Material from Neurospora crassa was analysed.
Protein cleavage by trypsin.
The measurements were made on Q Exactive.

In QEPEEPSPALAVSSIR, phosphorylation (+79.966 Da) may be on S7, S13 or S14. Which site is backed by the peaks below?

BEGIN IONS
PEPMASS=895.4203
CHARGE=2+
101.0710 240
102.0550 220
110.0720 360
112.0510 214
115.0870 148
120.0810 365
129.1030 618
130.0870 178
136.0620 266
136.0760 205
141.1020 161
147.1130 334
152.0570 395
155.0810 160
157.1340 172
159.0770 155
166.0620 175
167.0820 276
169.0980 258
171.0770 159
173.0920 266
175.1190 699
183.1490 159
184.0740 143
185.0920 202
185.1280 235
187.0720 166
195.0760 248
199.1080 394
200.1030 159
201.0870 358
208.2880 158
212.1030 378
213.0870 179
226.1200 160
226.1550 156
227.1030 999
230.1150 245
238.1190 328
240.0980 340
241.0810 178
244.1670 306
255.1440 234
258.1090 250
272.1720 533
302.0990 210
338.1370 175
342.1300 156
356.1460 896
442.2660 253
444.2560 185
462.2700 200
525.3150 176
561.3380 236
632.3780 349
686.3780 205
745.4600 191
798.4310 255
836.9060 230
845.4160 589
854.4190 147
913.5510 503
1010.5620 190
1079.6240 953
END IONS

Evidence: y5 at 561.3380, y6 at 632.3780 and y9 at 913.5510. Fits S7. Does not fit S13. The signal assigned to y5 at 561.3380, y6 at 632.3780 and y9 at 913.5510 is compatible with S7 and not with S14. site: S7 | peptide: QEPEEPS[Phospho]PALAVSSIR.

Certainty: confident
Explained peaks:
* 101.0710 = a1
* 102.0550 = imm(E)
* 175.1190 = y1
* 230.1150 = a2
* 240.0980 = b2-H2O
* 241.0810 = b2-NH3
* 258.1090 = b2
* 338.1370 = b3-NH3
* 356.1460 = int EPE
* 444.2560 = y4-H2O
* 462.2700 = y4
* 561.3380 = y5
* 632.3780 = y6
* 745.4600 = y7
* 913.5510 = y9
* 1079.6240 = y11-H3PO4